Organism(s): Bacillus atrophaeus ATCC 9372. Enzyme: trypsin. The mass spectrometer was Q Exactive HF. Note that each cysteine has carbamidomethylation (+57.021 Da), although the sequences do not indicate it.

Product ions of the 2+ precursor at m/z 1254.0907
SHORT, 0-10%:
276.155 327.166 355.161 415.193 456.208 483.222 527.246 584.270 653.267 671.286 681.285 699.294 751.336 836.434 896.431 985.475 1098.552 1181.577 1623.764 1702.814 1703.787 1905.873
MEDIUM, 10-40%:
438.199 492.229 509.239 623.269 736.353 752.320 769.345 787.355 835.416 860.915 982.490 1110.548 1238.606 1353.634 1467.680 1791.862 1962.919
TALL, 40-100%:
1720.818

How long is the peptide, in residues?
26 amino acid residues.

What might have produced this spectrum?
1) EGSVTAGNAPGVNDGAGAFVLMSEEK: near certain, 99%

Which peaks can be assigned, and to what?
ion	m/z
y2	276.155
b4-H2O	355.161
b5-H2O	456.208
internal-PGVND	483.222
y4	492.229
b6-H2O	527.246
b7-H2O	584.270
y5	623.269
b8-NH3	699.294
y6	736.353
b9-H2O	769.345
b9	787.355
y7	835.416
y17(2+)	860.915
y18(2+)	896.431
y8	982.490
y10	1110.548
y11	1181.577
y12	1238.606
y13	1353.634
y14	1467.680
y16	1623.764
y17-H2O	1702.814
y17-NH3	1703.787
y17	1720.818
y18	1791.862
y20	1962.919

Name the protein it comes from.
acetyl-CoA C-acetyltransferase (BATR1942_10390, A0ABM5LYN8), residues 239 to 264.

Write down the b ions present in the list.
b9.

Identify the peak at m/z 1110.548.
The peak at m/z 1110.548 is the ion y10, which here means the last 10 residues (GAFVLMSEEK), charge 1+.

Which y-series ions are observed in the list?
y2, y4, y5, y6, y7, y8, y10, y11, y12, y13, y14, y16, y17, y18 and y20.